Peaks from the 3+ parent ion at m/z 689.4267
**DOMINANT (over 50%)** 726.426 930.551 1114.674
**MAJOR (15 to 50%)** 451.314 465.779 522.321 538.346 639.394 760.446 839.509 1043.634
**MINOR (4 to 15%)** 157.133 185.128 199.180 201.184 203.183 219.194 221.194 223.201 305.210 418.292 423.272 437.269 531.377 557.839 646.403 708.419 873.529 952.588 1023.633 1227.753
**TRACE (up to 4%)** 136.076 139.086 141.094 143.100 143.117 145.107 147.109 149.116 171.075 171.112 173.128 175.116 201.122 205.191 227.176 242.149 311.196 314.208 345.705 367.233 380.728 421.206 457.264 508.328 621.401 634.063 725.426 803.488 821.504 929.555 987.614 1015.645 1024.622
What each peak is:
451.314  y1 +K[+304.2054]
538.346  y2 +S
639.394  y3 +T
726.426  y4 +S
839.509  y5 +I
952.588  y6 +I
1023.633  y7 +A
418.292  b1 +[+304.2054]-I
531.377  b2 +L
646.403  b3 +D
760.446  b4 +N
873.529  b5 +L
930.551  b6 +G
1043.634  b7 +I
1114.674  b8 +A
1227.753  b9 +I
311.196  y3-H2O 2+
708.419  y4-H2O
821.504  y5-H2O
1015.645  a7
143.117  internal LG-CO
157.133  internal IA-CO
171.112  internal LG
173.128  internal IS-CO
185.128  internal IA
199.180  internal II-CO
201.122  internal IS
227.176  internal II
242.149  internal GIA
314.208  internal IIS
305.210  whole tag
Hits:
  [+304.2054]-ILDNLGIAIISTSK[+304.2054] (confident)
PTMs: an iTRAQ 8-plex tag on the N-terminus and an iTRAQ 8-plex tag on K14
Formula: C79[13C]14H164N22[15N]2O27
Intensity explained: 75%
Backbone bonds with an ion: 13 of 13
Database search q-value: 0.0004
Protein's organism: Phaeodactylum tricornutum
Order not shown by the fragments: none

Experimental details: Species of origin: Phaeodactylum tricornutum. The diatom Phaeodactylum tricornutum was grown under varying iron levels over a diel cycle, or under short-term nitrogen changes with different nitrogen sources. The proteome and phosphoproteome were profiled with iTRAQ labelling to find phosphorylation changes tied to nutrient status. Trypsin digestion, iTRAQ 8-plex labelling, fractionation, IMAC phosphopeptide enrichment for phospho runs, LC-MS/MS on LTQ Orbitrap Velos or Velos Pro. Experimental condition: material: cells. For digestion, trypsin was used. Run on LTQ Orbitrap Velos.